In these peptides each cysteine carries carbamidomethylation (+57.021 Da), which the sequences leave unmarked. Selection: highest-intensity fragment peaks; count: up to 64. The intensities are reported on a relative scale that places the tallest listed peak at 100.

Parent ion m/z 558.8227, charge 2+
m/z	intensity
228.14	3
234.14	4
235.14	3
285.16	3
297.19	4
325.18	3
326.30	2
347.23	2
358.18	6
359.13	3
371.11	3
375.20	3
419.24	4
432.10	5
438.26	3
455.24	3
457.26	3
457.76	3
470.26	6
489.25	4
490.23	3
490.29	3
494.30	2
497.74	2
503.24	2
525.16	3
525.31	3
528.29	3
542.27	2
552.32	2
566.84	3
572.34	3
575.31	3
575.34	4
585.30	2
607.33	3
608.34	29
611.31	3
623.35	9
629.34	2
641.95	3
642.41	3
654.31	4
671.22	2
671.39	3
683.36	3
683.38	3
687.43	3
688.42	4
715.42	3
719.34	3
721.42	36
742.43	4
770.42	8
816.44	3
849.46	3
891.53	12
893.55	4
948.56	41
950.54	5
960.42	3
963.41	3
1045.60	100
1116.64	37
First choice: APGGIINFISK
Match confidence: very high
Modifications: none; Elemental formula: C52H85N13O14; Theoretical neutral mass: 1115.6339 Da; Intensity explained: 65%; Backbone bonds with an ion: 8 of 10; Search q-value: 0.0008
Peak annotations: y10 = 1045.60, y9 = 948.56, parent = 1116.64, y6 = 721.42, y5 = 608.34, y8 = 891.53, b7 = 623.35, b8 = 770.42, a8 = 742.43, y2 = 234.14, internal IN = 228.14, internal INF = 375.20, y4 = 494.30, internal PGGIIN = 552.32, y3 = 347.23

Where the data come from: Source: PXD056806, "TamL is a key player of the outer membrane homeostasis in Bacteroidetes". Organism: Flavobacterium johnsoniae. Recorded for this sample: medium: CYE medium. Proteolysis was carried out with trypsin. The peptides were measured on timsTOF Pro.